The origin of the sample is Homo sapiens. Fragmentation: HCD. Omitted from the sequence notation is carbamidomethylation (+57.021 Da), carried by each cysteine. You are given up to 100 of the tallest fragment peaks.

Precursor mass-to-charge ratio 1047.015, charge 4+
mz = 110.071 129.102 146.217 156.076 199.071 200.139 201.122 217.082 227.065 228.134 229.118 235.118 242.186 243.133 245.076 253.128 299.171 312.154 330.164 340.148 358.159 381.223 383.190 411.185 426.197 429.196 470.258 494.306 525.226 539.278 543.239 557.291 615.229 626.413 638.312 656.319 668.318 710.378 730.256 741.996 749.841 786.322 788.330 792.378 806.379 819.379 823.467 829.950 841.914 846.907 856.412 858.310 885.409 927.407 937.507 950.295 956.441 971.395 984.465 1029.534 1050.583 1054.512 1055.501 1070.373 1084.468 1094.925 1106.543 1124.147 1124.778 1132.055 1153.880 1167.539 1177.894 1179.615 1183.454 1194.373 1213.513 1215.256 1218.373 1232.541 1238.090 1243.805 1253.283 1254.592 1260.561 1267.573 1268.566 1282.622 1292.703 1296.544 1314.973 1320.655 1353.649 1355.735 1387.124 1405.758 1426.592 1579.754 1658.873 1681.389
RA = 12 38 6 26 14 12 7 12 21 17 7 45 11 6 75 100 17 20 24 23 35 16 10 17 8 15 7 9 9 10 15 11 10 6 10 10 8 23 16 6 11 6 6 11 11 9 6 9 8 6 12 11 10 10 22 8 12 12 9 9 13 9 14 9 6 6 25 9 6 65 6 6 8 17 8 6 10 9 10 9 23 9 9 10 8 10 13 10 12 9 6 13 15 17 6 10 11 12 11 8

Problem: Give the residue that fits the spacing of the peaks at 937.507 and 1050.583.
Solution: The residue mass of leucine or isoleucine (L/I) is 113.084, which matches the gap of 113.076.

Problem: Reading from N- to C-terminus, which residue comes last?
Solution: H, histidine.

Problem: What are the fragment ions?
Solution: 253.128: y(2); 245.076: b(2); 1132.055: y(19)++; 235.118: y(2)-H2O; 358.159: b(3); 156.076: y(1); 330.164: a(3); 340.148: b(3)-H2O; 1238.090: y(21)++; 710.378: y(6); 937.507: y(8); 227.065: b(2)-H2O; 312.154: int VPD; 411.185: b(4)-H2O; 228.134: int NL; 299.171: int IAN; 381.223: y(3); 730.256: int PGCHYD; 429.196: b(4); 543.239: b(5); 1050.583: y(9); 1292.703: y(11); 110.071: immonium H; 217.082: a(2); 200.139: int NL-CO; 749.841: b(13)++; 242.186: int LK; 806.379: b(14)++; 615.229: int PGCHY; 638.312: b(6)-H2O; 656.319: b(6); 927.407: b(24)+++; 525.226: b(5)-H2O; 494.306: y(4); 1260.561: b(22)-NH3++; 201.122: int LS; 229.118: int DI; 470.258: int DQLI; 823.467: y(7); 243.133: int IE; 846.907: b(15)-H2O++

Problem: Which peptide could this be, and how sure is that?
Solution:
  EDIANLADEFKDHLVPDPGCHYDQLIEINLSELKPH	0.99

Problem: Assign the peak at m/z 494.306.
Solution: It is y(4) at m/z 494.306: the last 4 residues (LKPH), charge 1+.

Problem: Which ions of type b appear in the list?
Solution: b2, b3, b4, b5, b6, b13, b14 and b24.

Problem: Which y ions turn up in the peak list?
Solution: y1, y2, y3, y4, y6, y7, y8, y9, y11, y19 and y21.

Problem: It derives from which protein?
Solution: Aconitate hydratase, mitochondrial (ACO2, Q99798), residues 313 to 348.